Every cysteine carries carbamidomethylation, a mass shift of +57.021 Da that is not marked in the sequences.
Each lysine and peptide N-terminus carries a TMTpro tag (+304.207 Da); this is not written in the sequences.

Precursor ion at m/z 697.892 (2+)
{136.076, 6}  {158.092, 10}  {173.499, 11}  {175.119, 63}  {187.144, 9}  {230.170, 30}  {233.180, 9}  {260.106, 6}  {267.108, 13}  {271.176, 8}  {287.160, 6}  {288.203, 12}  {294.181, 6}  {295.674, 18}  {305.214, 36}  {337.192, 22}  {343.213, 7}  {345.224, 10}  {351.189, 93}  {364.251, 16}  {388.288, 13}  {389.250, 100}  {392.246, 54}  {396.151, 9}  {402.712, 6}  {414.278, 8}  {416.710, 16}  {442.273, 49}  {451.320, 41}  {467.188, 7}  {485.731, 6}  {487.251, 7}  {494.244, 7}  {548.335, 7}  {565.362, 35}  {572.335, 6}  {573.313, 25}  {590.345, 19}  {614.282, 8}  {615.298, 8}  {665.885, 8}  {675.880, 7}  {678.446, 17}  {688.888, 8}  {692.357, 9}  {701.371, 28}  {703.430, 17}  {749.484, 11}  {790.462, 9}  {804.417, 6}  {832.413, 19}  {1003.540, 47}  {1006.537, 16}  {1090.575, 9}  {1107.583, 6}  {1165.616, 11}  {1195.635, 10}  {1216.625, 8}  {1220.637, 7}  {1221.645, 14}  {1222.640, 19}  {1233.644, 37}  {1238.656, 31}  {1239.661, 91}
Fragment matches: y1 175.119 | y2 288.203 | y3 389.250 | y6 692.357 | y9 1003.540 | b1 392.246 | b3 590.345 | b4 703.430 | b5 790.462 | b7 1006.537 | b8 1107.583 | y1-NH3 158.092 | y2-NH3 271.176 | y4-NH3 487.251 | b3-H2O 572.335 | a1 364.251 | precursor-H2O++ 688.888 | PTLSTD internal 615.298 | whole tag 305.214
Suggested sequence: SPTLSTDTLR (99%)
Intensity explained: 36%
Protein: IQ motif and SEC7 domain-containing protein 3 (Iqsec3, Q76M68)
Species: Rattus norvegicus
Order not shown by the fragments: P2-T3, T6-D7

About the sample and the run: Origin (species): Rattus norvegicus. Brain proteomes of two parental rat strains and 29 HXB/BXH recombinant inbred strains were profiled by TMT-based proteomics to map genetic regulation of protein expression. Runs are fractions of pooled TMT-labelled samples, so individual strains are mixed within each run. Recorded for this sample: material: whole brain. Protease: trypsin. MS instrument: Orbitrap Fusion | fragmentation: HCD.